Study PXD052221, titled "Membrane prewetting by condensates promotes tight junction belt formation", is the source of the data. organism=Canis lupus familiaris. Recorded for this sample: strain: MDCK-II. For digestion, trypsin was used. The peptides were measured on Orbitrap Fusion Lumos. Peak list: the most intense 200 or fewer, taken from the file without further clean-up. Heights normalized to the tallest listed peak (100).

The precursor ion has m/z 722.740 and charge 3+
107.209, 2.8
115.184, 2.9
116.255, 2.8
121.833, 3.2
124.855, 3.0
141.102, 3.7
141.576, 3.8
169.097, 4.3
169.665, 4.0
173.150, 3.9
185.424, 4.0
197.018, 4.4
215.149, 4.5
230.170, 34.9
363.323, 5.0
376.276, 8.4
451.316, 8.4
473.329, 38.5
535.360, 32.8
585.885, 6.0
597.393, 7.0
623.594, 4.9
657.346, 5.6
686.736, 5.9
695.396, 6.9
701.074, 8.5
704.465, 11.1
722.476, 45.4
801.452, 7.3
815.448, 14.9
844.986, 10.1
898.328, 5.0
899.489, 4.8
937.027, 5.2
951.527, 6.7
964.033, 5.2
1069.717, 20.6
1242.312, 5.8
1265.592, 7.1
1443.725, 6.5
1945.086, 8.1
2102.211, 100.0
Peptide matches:
* (+229.16)-M(+15.99)TENSTSTPAAK(+229.16)PK(+229.16), fairly high, 90%
Molecular formula: C84[13C]12H163N20[15N]3O30S
Theoretical neutral mass: 2165.1971 Da
Share of listed intensity explained: 37%
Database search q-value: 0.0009
Residues whose order the peaks leave open: M1-T2, E3-S7, P9-A10, A11-K12
Annotation:
376.276,y1
473.329,y2
451.316,y4^2
1069.717,y6
535.360,y6^2
585.885,y7^2
844.986,y12^2
1265.592,b10
657.346,b4-64
597.393,internal PAAK(+229.16)
230.170,tag ion